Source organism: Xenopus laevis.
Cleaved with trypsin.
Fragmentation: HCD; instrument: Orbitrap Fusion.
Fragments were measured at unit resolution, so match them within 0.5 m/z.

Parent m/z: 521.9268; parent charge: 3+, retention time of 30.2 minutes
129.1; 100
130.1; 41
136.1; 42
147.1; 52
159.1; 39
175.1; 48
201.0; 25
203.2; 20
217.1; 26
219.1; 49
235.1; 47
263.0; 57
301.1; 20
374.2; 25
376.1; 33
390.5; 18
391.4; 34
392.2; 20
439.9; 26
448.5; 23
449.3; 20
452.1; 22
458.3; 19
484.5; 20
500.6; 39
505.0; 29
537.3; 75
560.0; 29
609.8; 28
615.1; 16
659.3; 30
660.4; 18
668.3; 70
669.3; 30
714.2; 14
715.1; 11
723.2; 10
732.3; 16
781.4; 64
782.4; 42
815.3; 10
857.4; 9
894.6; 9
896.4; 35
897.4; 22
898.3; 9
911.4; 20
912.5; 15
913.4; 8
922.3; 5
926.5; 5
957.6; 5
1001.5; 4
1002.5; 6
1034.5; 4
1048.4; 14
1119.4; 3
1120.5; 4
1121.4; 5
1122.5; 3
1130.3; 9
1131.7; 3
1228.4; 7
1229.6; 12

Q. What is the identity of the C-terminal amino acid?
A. Lysine, i.e. K.

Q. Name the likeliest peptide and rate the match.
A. M[Oxidation]VVVAHENYLNMK
Reliability: 0.99

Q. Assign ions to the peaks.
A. 147.1 (y1), 668.3 (y5), 911.4 (y7), 1048.4 (y8), 1119.4 (y9), 609.8 (y10^2), 659.3 (y11^2), 896.4 (b8), 448.5 (b8^2), 129.1 (y1-H2O), 219.1 (a2), 374.2 (y3-H2O or y9^3), 439.9 (b8-H2O^2 or y11^3), 136.1 (immonium Y), 669.3 (y5 M+1), 897.4 (b8 M+1)